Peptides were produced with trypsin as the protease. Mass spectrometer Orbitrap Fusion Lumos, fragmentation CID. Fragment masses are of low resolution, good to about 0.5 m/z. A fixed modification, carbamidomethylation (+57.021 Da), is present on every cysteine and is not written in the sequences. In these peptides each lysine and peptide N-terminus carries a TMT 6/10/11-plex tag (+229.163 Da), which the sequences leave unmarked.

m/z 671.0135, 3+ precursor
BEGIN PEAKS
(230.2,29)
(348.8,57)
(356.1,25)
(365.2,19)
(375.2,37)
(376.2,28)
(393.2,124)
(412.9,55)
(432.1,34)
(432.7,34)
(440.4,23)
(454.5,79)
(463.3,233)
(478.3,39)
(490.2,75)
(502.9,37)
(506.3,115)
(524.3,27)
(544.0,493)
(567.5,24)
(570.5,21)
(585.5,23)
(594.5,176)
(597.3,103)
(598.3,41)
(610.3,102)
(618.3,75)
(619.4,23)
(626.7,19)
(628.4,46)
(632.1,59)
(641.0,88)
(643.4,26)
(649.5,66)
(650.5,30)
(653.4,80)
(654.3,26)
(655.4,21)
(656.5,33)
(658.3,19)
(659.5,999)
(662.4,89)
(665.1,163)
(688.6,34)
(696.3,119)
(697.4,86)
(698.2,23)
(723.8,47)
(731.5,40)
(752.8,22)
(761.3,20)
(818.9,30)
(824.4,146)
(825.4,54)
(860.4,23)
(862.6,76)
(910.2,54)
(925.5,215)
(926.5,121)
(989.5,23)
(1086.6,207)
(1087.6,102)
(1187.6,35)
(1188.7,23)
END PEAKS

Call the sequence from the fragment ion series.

Precursor m/z 671.0135 at 3+ works out to 2010.019 Da neutral mass.

We read the y series from the C-terminus, starting from water plus a proton (19.018):
y 375.2: +356.2 = a gap of unknown composition
y 490.2: +115.0 = D
y 618.3: +128.1 = Q
y 731.5: +113.2 = L/I
y 860.4: +128.9 = E
y 989.5: +129.1 = E
y 1086.6: +97.1 = P
y 1187.6: +101.0 = T
From the last y ion to the whole peptide (MH+): 823.4 = a gap of unknown composition

Beginning at a proton (1.007), read the b ions from the N-terminus:
b 597.3: +596.3 = a gap of unknown composition
b 696.3: +99.0 = V
b 824.4: +128.1 = Q
b 925.5: +101.1 = T

Reading, N- to C-terminus: <596.3>VQTPEELQD<356.2> (unresolved stretches are given as masses). L = Leu or Ile.

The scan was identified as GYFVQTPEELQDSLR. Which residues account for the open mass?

[+229.1629]-GYF accounts for the 596.3 gap (calc. 596.316).
SLR accounts for the 356.2 gap (calc. 356.217).
Peptide mass: 2010.026 Da (calculated).

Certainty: almost certain, 99%
Peak identities:
y9^2: 544.0
b6^2: 463.3
b6: 925.5
y9: 1086.6
y10^2: 594.5
precursor-H2O^3: 665.1
b5: 824.4
b6 13C: 926.5
b4: 696.3
b3: 597.3
y9 13C: 1087.6
b9^2: 641.0
y5: 618.3
y4: 490.2
b5 13C: 825.4
b3 13C: 598.3
y6: 731.5
y3: 375.2
y10: 1187.6
b12^2: 818.9
y5 13C: 619.4
y10 13C: 1188.7
y7: 860.4
y8: 989.5